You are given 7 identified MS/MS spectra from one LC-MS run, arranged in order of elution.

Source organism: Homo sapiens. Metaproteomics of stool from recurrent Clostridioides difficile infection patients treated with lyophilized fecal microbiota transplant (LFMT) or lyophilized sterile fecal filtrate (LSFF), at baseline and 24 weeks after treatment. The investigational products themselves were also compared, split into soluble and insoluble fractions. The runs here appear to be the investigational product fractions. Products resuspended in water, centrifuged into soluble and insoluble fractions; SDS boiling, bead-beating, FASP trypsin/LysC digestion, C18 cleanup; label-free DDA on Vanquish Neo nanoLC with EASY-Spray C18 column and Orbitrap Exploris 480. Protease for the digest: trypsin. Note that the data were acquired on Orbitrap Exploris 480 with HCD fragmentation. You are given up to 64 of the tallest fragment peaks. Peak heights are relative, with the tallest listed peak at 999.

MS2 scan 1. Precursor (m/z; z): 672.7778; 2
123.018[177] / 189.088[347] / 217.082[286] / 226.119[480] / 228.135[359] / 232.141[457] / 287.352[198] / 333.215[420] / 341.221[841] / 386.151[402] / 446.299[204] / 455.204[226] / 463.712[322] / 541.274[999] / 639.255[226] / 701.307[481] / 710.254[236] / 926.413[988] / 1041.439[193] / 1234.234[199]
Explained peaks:
mz,ion
232.141,y2
541.274,y5
701.307,y6
926.413,y8
463.712,y8^2
1041.439,y9
217.082,b2
189.088,a2
226.119,internal PQ
386.151,internal PQC(cam)
Best hit: DTSDPQC(cam)PPDGR (firm)
Organism: Homo sapiens
Termini: one end was not made by the enzyme
Order taken from the database: D1-T2, P5-Q6, P8-D10, G11-R12

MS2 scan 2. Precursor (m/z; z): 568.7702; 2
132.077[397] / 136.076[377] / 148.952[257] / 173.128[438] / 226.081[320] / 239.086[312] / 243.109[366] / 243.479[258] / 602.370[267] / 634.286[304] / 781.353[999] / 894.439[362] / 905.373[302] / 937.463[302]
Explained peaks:
mz,ion
634.286,y5
781.353,y6
894.439,y7
243.109,b2
226.081,b2-NH3
Best hit: NQIFSENER (good)
Organism: Homo sapiens
Termini: one end was not made by the enzyme
Order taken from the database: N1-Q2, S5-R9

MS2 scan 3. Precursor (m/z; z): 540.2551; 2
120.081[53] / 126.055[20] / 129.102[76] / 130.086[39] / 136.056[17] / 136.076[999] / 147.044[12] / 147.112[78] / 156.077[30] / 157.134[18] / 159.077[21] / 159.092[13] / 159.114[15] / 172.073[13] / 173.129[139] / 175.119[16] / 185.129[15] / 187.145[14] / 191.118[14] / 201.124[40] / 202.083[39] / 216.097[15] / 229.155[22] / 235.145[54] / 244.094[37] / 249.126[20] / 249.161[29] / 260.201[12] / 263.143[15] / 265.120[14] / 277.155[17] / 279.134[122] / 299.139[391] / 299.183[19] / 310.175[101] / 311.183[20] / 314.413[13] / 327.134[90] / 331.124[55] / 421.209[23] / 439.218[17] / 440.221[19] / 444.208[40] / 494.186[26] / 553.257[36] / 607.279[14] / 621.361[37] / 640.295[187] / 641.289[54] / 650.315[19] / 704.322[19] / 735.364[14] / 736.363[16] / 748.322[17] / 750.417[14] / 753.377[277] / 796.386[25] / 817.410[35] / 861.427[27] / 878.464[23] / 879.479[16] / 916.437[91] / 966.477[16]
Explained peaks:
mz,ion
147.112,y1
310.175,y2
439.218,y3
553.257,y4
640.295,y5
753.377,y6
916.437,y7
327.134,b2
440.221,b3
641.289,b5
129.102,y1-H2O
130.086,y1-NH3
421.209,y3-H2O
735.364,y6-H2O
299.139,a2
173.129,internal IS-CO
201.124,internal IS
202.083,internal SN
216.097,internal NE-CO
244.094,internal NE
249.161,internal YI-CO
277.155,internal YI
331.124,internal SNE
444.208,internal ISNE
494.186,internal SNEY
136.076,Imm-Y
Best hit: YYISNEYK (firm)
Organism: Homo sapiens
Termini: one end was not made by the enzyme
Order taken from the database: none

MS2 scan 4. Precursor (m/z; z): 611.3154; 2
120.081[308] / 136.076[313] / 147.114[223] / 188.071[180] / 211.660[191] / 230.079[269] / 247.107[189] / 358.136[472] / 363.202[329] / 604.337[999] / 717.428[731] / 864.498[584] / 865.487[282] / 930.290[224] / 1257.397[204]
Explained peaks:
mz,ion
363.202,y3
604.337,y5
717.428,y6
864.498,y7
230.079,b2
358.136,b3
120.081,Imm-F
Best hit: NDQFIQISTR (firm)
Organism: Homo sapiens
Termini: one end was not made by the enzyme
Order taken from the database: N1-D2, Q6-I7, S8-R10

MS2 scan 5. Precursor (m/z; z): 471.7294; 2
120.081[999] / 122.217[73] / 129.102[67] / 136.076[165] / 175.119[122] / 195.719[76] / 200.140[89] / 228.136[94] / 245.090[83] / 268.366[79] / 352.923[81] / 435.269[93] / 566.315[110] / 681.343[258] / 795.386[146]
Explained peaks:
mz,ion
175.119,y1
435.269,y3
566.315,y4
681.343,y5
795.386,y6
245.090,b2-NH3
120.081,Imm-F
Best hit: FNDMFIR (firm)
Organism: Homo sapiens
Termini: one end was not made by the enzyme
Order taken from the database: F5-I6

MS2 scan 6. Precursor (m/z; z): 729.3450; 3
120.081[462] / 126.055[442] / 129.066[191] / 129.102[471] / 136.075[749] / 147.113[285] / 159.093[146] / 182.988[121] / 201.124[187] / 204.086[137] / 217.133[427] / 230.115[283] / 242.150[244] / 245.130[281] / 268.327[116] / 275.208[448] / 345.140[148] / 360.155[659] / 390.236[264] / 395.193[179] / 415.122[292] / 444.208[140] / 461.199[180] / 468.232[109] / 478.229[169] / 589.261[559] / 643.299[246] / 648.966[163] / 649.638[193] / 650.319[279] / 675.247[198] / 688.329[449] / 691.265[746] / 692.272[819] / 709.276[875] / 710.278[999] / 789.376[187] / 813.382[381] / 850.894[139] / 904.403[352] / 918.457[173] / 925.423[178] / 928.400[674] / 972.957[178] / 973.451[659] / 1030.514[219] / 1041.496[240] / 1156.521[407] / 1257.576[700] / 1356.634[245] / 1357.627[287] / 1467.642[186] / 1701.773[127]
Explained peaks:
mz,ion
147.113,y1
275.208,y2
390.236,y3
650.319,y5
813.382,y6
928.400,y7
1041.496,y8
1156.521,y9
1257.576,y10
1356.634,y11
850.894,y14^2
972.957,y16^2
648.966,y16^3
129.066,b2
242.150,b3
1030.514,b10
129.102,y1-H2O
345.140,internal DTQ
360.155,internal PFD
444.208,internal DTQV
589.261,internal PFDTQ
688.329,internal PFDTQV
120.081,Imm-F
136.075,Imm-Y
1357.627,y11 13C
Best hit: AGIPFDTQVTDIDYMEDKK (good)
Organism: Homo sapiens
Termini: one end was not made by the enzyme
Order taken from the database: A1-G2, P4-F5, D6-Q8, M15-E16

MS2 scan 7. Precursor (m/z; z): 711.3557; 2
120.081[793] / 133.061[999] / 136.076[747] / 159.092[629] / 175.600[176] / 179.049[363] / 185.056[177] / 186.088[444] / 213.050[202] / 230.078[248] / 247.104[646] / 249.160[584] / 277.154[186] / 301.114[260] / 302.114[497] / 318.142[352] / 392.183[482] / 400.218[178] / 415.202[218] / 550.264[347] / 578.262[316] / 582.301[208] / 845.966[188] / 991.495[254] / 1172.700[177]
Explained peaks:
mz,ion
133.061,y1
247.104,y2
318.142,y3
277.154,b2
392.183,b3
578.262,b4
991.495,b8
230.078,y2-NH3
301.114,y3-NH3
249.160,a2
550.264,a4
186.088,internal AN
302.114,internal DW
136.076,Imm-Y
159.092,Imm-W
Best hit: YIDWINSVIANN (firm)
Organism: Homo sapiens
Termini: one end was not made by the enzyme
Order taken from the database: Y1-I2, I5-V8